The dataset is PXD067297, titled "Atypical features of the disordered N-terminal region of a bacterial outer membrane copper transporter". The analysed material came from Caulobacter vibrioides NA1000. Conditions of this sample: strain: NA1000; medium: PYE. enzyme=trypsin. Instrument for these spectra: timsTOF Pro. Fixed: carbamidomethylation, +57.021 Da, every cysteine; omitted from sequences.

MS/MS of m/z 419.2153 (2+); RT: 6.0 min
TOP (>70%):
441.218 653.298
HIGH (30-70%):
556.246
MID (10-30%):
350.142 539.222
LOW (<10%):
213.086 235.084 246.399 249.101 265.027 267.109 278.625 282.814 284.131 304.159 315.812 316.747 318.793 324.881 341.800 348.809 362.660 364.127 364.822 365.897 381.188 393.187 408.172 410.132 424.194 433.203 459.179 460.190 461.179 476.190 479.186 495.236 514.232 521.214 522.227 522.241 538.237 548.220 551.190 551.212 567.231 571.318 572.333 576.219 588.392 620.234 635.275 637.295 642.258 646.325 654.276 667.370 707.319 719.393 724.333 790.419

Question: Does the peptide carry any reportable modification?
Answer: None.

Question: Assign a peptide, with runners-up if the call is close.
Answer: LAPDHER, confident, 99%

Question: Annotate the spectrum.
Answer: int PD 213.086 | int HE 267.109 | y4++ 278.625 | y2 304.159 | int PDH 350.142 | y3-NH3 424.194 | y3 441.218 | int PDHE 479.186 | y4-H2O 538.237 | y4-NH3 539.222 | y4 556.246 | y5 653.298 | y6 724.333